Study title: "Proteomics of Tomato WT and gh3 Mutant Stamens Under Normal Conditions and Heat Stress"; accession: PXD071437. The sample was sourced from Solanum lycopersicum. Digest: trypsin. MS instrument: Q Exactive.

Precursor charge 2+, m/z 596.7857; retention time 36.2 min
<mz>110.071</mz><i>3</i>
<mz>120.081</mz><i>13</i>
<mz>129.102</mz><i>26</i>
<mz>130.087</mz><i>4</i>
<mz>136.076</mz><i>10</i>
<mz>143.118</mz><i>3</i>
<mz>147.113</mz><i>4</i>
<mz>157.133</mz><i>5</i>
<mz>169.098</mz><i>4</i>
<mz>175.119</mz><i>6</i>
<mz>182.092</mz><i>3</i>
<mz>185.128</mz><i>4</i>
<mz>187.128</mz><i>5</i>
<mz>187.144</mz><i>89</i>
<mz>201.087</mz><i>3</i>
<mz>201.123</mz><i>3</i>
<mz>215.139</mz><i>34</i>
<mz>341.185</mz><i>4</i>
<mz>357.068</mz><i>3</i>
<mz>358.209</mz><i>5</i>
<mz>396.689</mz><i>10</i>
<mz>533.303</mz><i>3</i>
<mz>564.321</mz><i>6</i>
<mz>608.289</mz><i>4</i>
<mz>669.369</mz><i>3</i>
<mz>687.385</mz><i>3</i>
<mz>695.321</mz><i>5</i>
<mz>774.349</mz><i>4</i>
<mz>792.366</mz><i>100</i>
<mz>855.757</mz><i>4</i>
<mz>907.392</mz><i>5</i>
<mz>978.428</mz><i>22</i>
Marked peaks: y1 +R (175.119), y5 (608.289), y6 +S (695.321), y7 +P (792.366), y7(2+) (396.689), y8 +D (907.392), y9 +A (978.428), b2 +TL (215.139), y7-H2O (774.349), a2 (187.144), int. LA-CO (157.133), int. LA (185.128)
Matches:
  TLADPSQMSSR | 99%
Mods: none | Molecular formula: C47H81N15O19S | Monoisotopic mass: 1191.5554 Da | Mass error: +1.2 ppm | Matched intensity: 72% | Cleavages seen: 6 of 10 | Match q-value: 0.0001 | Protein's organism: Solanum lycopersicum | Measured neutral mass: 1191.557 Da